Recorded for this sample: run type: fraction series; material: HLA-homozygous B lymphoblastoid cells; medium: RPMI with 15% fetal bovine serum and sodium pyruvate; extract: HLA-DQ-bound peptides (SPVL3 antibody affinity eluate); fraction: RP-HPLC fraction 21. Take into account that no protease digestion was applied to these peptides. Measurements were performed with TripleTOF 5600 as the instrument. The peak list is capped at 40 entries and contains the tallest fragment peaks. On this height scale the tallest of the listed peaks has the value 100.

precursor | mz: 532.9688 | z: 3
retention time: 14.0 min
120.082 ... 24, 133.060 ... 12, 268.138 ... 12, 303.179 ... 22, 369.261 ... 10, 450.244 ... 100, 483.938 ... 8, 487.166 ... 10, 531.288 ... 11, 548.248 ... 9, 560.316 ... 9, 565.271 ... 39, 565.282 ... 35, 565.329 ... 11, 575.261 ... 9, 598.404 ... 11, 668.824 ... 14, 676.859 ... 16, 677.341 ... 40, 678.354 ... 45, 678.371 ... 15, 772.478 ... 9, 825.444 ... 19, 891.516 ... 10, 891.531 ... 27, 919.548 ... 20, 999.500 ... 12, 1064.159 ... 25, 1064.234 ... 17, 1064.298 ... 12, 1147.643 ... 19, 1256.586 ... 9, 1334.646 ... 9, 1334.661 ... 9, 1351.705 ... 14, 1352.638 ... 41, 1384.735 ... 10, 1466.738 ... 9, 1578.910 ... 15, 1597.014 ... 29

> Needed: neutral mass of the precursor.
Evaluating 3 × (m/z − 1.00728) gives 1595.885 Da.

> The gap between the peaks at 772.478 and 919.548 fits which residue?
The spacing comes out at 147.070. That corresponds to phenylalanine (F), residue mass 147.068.

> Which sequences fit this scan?
LVRKTSSFLDQRF [99%]

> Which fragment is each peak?
y3 +QRF: 450.244
y4 +D: 565.271
y5 +L: 678.354
y8 +SSF: 999.500
y11 +RKT: 1384.735
b3 +LVR: 369.261
b5 +KT: 598.404
b7 +SS: 772.478
b8 +F: 919.548
b10 +LD: 1147.643
y4-NH3: 548.248
b10-H2O 2+: 565.329
immonium F: 120.082

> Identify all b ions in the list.
b3, b5, b7, b8 and b10.